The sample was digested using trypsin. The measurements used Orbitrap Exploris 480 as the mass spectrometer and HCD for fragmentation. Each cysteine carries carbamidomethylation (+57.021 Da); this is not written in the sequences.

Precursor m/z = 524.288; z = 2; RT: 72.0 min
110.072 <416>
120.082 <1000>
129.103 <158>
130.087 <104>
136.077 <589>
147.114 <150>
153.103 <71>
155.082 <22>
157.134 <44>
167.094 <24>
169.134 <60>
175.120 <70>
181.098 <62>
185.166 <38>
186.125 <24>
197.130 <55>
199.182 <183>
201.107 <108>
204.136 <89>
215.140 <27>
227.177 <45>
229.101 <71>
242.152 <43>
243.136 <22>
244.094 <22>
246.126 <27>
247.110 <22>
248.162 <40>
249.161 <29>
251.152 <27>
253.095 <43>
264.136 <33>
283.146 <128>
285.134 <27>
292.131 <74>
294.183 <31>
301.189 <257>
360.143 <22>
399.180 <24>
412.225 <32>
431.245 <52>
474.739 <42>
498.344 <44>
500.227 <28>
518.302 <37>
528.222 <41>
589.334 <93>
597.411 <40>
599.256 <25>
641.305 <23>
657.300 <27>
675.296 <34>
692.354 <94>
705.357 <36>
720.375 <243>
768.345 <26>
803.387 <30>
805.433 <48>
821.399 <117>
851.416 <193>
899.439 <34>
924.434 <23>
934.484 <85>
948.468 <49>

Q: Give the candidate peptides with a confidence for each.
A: ILENFHFK, 0.99

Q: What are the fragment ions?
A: 120.08 [immonium F] | 110.07 [immonium H] | 199.18 [a2] | 129.10 [y1-H2O] | 147.11 [y1] | 821.40 [y6] | 130.09 [y1-NH3] | 692.35 [y5] | 934.48 [y7] | 431.25 [y3] | 227.18 [b2] | 528.22 [internal ENFH] | 294.18 [y2] | 803.39 [y6-H2O] | 399.18 [internal NFH]

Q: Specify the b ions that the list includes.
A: b2.